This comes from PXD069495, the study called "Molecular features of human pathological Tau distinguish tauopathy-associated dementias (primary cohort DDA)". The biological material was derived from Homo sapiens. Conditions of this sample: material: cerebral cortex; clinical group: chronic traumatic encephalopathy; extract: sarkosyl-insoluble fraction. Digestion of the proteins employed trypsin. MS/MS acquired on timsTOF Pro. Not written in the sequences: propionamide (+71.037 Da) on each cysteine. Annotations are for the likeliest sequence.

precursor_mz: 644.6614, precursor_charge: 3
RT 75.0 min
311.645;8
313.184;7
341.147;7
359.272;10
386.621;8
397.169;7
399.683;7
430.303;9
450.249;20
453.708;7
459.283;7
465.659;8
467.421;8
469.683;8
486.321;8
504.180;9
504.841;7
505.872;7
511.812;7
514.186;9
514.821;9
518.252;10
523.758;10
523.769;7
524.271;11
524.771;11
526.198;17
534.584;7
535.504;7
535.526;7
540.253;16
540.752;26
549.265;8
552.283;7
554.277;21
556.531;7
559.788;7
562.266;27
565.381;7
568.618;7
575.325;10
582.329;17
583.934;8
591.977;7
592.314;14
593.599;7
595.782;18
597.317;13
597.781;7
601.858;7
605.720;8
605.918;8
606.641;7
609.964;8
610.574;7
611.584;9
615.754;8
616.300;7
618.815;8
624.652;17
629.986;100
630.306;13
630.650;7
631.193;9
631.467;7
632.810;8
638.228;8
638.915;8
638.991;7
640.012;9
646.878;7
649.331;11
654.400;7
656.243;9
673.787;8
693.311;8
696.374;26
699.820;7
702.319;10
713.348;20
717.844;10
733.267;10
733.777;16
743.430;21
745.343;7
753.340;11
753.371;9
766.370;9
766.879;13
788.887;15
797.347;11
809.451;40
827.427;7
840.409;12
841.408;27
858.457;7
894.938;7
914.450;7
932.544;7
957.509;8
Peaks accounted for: no ion series assigned
Interpretation: unassigned
Precursor neutral mass: 1930.962 Da